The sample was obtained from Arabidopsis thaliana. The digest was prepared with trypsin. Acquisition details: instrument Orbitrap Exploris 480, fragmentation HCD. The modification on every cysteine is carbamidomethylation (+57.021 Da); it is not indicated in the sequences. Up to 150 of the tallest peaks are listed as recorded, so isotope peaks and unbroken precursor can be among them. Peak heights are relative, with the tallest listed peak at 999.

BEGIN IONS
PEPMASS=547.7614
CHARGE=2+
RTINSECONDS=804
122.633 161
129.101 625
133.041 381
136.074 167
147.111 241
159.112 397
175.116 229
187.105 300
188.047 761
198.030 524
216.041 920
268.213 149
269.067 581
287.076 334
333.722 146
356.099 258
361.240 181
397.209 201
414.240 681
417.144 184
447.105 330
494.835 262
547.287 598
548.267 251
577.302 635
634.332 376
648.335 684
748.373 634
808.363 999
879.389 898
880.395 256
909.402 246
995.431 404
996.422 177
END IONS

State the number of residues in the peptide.
10 amino acid residues.

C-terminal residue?
Lysine, i.e. K.

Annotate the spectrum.
y1 +K (147.111) | y3 +LT (361.240) | y6 +SAD (634.332) | y7 +N (748.373) | y9 +SC (995.431) | b2 +VS (187.105) | y1-H2O (129.101) | a2 (159.112) | C(cam) immonium (133.041)

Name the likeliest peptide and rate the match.
VSCNSADLTK
Probability: 0.99

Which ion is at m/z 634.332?
The peak at m/z 634.332 comes from y6, that is, the last 6 residues (SADLTK), charge 1+.

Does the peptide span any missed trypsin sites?
There are none.

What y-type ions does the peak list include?
y1, y3, y6, y7 and y9.

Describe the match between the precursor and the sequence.
The theoretical m/z is 547.7610, which gives an error of +0.8 ppm.